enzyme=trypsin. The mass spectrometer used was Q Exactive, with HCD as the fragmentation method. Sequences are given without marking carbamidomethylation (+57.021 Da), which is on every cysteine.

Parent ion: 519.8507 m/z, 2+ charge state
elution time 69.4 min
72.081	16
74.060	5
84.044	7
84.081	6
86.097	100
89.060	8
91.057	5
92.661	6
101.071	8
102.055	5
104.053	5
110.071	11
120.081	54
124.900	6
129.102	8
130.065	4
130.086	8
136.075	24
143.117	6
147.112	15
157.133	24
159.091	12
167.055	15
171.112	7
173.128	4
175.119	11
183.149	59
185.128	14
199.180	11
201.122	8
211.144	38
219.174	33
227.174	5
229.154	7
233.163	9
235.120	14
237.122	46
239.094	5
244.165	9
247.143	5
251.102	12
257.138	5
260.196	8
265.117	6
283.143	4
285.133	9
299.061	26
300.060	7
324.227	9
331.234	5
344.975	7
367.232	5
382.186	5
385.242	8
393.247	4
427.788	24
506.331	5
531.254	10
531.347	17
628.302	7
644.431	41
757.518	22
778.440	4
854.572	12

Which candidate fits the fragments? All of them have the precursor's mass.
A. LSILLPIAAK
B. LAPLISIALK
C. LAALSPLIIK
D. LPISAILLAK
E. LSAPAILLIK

B

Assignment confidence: 99%
Peaks accounted for: immonium L/I = 86.10, y6 = 644.43, y8^2 = 427.79, a2 = 157.13, y7 = 757.52, y5 = 531.35, y1 = 147.11, b2 = 185.13, y8 = 854.57, internal PLI = 324.23, y1-H2O = 129.10, y1-NH3 = 130.09, internal ISIA = 385.24, y2 = 260.20, immonium K-NH3 = 84.08, y3 = 331.23